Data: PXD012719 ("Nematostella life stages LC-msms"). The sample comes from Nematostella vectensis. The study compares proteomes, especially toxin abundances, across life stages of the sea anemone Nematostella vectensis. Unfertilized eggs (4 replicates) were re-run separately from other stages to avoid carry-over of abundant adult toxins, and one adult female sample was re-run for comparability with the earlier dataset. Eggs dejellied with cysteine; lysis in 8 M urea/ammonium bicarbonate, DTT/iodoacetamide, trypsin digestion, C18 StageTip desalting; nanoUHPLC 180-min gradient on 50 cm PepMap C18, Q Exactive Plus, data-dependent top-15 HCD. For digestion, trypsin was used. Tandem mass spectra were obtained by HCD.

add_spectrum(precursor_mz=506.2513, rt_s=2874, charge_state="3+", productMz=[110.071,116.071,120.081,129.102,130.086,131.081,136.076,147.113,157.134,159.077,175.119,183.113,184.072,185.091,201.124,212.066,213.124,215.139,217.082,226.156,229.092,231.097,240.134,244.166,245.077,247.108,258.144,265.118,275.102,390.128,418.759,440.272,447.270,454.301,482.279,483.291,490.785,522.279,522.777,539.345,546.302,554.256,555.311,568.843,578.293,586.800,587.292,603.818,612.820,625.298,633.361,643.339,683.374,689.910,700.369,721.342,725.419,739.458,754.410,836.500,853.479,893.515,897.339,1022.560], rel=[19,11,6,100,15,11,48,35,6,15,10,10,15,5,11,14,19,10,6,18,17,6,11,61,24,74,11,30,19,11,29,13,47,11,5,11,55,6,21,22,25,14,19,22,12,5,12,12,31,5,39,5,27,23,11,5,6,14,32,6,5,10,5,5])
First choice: EYDESGPSIVHRK [0.99]
Elemental formula: C65H101N19O23
Mass error: +0.2 ppm
Neutral mass: 1515.732 Da
Fragment ions: 110.071 immonium H, 129.102 y1-H2O, 130.086 y1-NH3, 136.076 immonium Y, 147.113 y1, 265.118 a2, 275.102 b2-H2O, 390.128 b3-H2O, 418.759 y7^2+, 440.272 y3, 447.270 y8^2+, 490.785 y9^2+, 539.345 y4, 546.302 y10-H2O^2+, 555.311 y10^2+, 603.818 y11-H2O^2+, 612.820 y11^2+, 739.458 y6